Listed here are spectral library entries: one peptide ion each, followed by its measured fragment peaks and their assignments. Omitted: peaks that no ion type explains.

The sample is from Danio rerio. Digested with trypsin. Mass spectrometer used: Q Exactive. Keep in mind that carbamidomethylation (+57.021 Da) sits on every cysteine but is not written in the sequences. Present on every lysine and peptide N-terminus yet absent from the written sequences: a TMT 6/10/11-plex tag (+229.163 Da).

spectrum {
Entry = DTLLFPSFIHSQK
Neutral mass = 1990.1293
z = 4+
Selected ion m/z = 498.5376
m/z          I(rel)       Annotation
======================================
110.072      3242         H immonium
120.081      10000        F immonium
157.097      345          int(PS-CO)
167.082      1077         int(PS-H2O)
185.092      731          int(PS)
225.098      376          int(HS)
230.170      1643         intact tag
314.150      1405         int(FPS-H2O)
332.161      1152         int(FPS)
345.197      1735         b1
353.156      238          int(HSQ)
355.711      361          y4-H2O^2
364.716      391          y4^2
376.275      1168         y1
418.251      1785         a2
446.245      4221         b2
487.309      395          y2-NH3
504.336      1024         y2
531.335      1909         a3
559.330      3938         b3
591.366      3896         y3
644.418      315          a4
672.414      1627         b4
728.427      1594         y4
}
Certainty: firm

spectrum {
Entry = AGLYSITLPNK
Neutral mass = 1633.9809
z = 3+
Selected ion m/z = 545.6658
m/z          I(rel)       Annotation
======================================
136.076      2310         Y immonium
230.170      10000        intact tag
376.277      9488         y1
471.312      3763         b3
490.319      7038         y2
587.373      9598         y3
634.378      7002         b4
721.411      7331         b5
}
Certainty: firm